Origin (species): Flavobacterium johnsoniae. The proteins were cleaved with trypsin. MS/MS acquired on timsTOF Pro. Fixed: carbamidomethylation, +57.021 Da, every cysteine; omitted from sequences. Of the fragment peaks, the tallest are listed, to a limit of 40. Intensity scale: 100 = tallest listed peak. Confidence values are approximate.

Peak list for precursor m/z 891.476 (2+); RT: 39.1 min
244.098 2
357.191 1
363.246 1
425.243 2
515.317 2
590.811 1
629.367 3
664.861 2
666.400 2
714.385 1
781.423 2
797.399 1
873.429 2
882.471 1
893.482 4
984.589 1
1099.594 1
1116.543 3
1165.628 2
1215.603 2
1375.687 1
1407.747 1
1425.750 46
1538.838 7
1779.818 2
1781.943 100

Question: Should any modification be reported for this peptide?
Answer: The answer is no.

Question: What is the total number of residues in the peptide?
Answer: Residue count: 16.

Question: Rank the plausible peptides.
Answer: GWIPLVDKEDNPGLTK
Match confidence: 99%
Also possible: none found

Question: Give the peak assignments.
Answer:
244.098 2 unassigned
357.191 1 b3
363.246 1 unassigned
425.243 2 unassigned
515.317 2 y5
590.811 1 unassigned
629.367 3 y6
664.861 2 y12^2
666.400 2 b6
714.385 1 unassigned
781.423 2 b7
797.399 1 unassigned
873.429 2 y8
882.471 1 precursor-H2O^2
893.482 4 unassigned
984.589 1 unassigned
1099.594 1 unassigned
1116.543 3 y10
1165.628 2 unassigned
1215.603 2 y11
1375.687 1 unassigned
1407.747 1 y13-H2O
1425.750 46 y13
1538.838 7 y14
1779.818 2 unassigned
1781.943 100 precursor

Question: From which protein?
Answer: Phosphatidylcholine 1-acylhydrolase (SAMN05444388_10277, A0A1M5IGF8), residues 170 to 185.